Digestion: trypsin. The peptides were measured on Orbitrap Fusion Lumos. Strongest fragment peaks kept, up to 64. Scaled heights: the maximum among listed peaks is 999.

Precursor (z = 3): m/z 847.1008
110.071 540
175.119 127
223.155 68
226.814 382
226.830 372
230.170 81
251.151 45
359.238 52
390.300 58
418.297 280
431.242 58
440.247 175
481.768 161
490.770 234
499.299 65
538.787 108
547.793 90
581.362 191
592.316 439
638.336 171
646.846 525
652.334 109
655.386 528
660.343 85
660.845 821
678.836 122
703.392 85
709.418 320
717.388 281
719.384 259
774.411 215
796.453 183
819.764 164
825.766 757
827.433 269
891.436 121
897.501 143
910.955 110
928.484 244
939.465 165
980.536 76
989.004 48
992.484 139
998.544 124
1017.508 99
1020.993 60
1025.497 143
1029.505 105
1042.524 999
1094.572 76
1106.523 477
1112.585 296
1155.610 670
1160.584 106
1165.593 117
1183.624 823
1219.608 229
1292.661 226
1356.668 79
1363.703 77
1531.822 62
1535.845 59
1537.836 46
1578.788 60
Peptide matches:
* (tmtpro)-IYQSTTNAHINTGDGVGM(ox)AIR, probability 50%
* (tmtpro)-IYQSTTNAHINTGDGVGM(ox)ALR, probability 50%
Leucine and isoleucine cannot be told apart here.
Measured neutral mass: 2538.281 Da
Annotated peaks (top candidate):
175.119  y1
359.238  y3
719.384  y7
891.436  y9
992.484  y10
1106.523  y11
1219.608  y12
1356.668  y13
678.836  y13 2+
418.297  b1
581.362  b2
709.418  b3
796.453  b4
897.501  b5
998.544  b6
1112.585  b7
1183.624  b8
660.845  b9 2+
717.388  b10 2+
774.411  b11 2+
910.955  b14 2+
939.465  b15 2+
989.004  b16 2+
1017.508  b17 2+
499.299  y5-CH4SO
655.386  y7-CH4SO
827.433  y9-CH4SO
928.484  y10-CH4SO
1042.524  y11-CH4SO
1155.610  y12-CH4SO
1292.661  y13-CH4SO
1363.703  y14-CH4SO
1578.788  y16-CH4SO
980.536  b6-H2O
1094.572  b7-H2O
652.334  b9-NH3 2+
390.300  a1
825.766  parent-CH4SO 3+
223.155  int HI-CO
251.151  int HI
110.071  H immonium